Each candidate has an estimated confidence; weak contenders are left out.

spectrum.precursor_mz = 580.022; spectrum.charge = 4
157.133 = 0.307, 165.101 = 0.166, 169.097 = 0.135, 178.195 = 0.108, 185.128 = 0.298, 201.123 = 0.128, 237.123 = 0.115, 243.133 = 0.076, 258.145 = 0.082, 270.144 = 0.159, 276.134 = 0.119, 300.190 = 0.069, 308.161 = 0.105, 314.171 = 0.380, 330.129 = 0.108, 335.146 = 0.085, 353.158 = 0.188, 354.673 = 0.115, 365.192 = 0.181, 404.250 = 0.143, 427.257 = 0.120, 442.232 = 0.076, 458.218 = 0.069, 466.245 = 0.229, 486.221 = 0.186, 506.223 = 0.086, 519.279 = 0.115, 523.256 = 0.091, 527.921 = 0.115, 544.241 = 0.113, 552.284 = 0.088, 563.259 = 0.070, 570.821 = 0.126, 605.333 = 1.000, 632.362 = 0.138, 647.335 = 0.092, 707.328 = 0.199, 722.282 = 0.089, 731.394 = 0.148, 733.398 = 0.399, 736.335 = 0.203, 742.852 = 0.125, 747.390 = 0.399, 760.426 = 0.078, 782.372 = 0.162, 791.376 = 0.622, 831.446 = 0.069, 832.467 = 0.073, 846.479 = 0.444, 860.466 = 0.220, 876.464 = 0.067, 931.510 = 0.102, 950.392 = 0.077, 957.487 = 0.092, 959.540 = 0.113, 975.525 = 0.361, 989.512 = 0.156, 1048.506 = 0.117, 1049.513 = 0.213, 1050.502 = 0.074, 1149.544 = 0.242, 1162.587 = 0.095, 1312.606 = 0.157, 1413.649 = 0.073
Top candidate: FKDDVMPATYC[+57.0215]EIDLDKEK (high, 99%)
Mods: carbamidomethylation on C11
Chemical formula: C101H157N23O35S2
Monoisotopic mass: 2316.0654 Da
Backbone bonds with an ion: 12 of 18
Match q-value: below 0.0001
Protein: Transmembrane 9 superfamily member 3 (TM9SF3, Q9HD45)
Observed mass: 2316.059 Da
Order not fixed by the main ion series: F1-D4, V5-M6, K17-K19
Peaks accounted for:
157.133 = 0.307 [unknown], 165.101 = 0.166 [unknown], 169.097 = 0.135 [unknown], 178.195 = 0.108 [unknown], 185.128 = 0.298 [unknown], 201.123 = 0.128 [unknown], 237.123 = 0.115 [unknown], 243.133 = 0.076 [unknown], 258.145 = 0.082 [y2-H2O], 270.144 = 0.159 [int. PAT], 276.134 = 0.119 [unknown], 300.190 = 0.069 [unknown], 308.161 = 0.105 [unknown], 314.171 = 0.380 [unknown], 330.129 = 0.108 [int. DDV], 335.146 = 0.085 [unknown], 353.158 = 0.188 [unknown], 354.673 = 0.115 [unknown], 365.192 = 0.181 [y6-H2O 2+], 404.250 = 0.143 [y3], 427.257 = 0.120 [unknown], 442.232 = 0.076 [unknown], 458.218 = 0.069 [unknown], 466.245 = 0.229 [unknown], 486.221 = 0.186 [unknown], 506.223 = 0.086 [b4], 519.279 = 0.115 [y4], 523.256 = 0.091 [unknown], 527.921 = 0.115 [y13 3+], 544.241 = 0.113 [unknown], 552.284 = 0.088 [unknown], 563.259 = 0.070 [unknown], 570.821 = 0.126 [unknown], 605.333 = 1.000 [unknown], 632.362 = 0.138 [y5], 647.335 = 0.092 [unknown], 707.328 = 0.199 [y11 2+], 722.282 = 0.089 [int. PATYC[+57.0215]E], 731.394 = 0.148 [unknown], 733.398 = 0.399 [unknown], 736.335 = 0.203 [b6], 742.852 = 0.125 [y12 2+], 747.390 = 0.399 [y6], 760.426 = 0.078 [unknown], 782.372 = 0.162 [y13-H2O 2+], 791.376 = 0.622 [y13 2+], 831.446 = 0.069 [unknown], 832.467 = 0.073 [unknown], 846.479 = 0.444 [unknown], 860.466 = 0.220 [y7], 876.464 = 0.067 [unknown], 931.510 = 0.102 [unknown], 950.392 = 0.077 [unknown], 957.487 = 0.092 [unknown], 959.540 = 0.113 [unknown], 975.525 = 0.361 [unknown], 989.512 = 0.156 [y8], 1048.506 = 0.117 [unknown], 1049.513 = 0.213 [unknown], 1050.502 = 0.074 [unknown], 1149.544 = 0.242 [y9], 1162.587 = 0.095 [unknown], 1312.606 = 0.157 [y10], 1413.649 = 0.073 [y11]

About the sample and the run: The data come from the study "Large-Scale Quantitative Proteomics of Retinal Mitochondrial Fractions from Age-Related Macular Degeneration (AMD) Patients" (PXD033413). Source organism: Homo sapiens. Cleaved with trypsin. Instrument = Orbitrap Fusion Lumos.